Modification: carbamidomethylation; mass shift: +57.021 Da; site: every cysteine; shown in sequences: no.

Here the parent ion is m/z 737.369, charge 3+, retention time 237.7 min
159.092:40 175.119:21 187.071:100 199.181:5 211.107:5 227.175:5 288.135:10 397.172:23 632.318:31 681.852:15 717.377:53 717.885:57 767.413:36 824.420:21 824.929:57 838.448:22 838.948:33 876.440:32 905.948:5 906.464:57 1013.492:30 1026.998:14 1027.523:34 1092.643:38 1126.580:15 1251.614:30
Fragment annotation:
175.119	y1 +R
876.440	y8
1013.492	y9 +H
1126.580	y10 +L
632.318	y11^2 +H
681.852	y12^2 +V
717.377	y13^2 +A
824.420	y15^2 +DV
905.948	y16^2 +Y
717.885	y13^2 iso1
Candidate: NVGEYDVAVHLHSDVEATVR
Certainty: 0.90
Not ruled out: none in contention
Chemical formula: C95H148N28O33; Calculated monoisotopic mass: 2209.0764 Da; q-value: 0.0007; Precursor neutral mass: 2209.085 Da; Stretches of unproven order: N1-E4, D6-V7, S13-V19

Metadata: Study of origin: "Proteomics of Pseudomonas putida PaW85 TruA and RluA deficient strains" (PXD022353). The sample comes from Pseudomonas putida KT2440. Recorded for this sample: strain: PaW85 (KT2440 isogenic); material: whole cells; genotype: truA deletion; medium: M9 glucose + casamino acids; time: mid-log phase. Digest: trypsin. The instrument used was LTQ Orbitrap XL.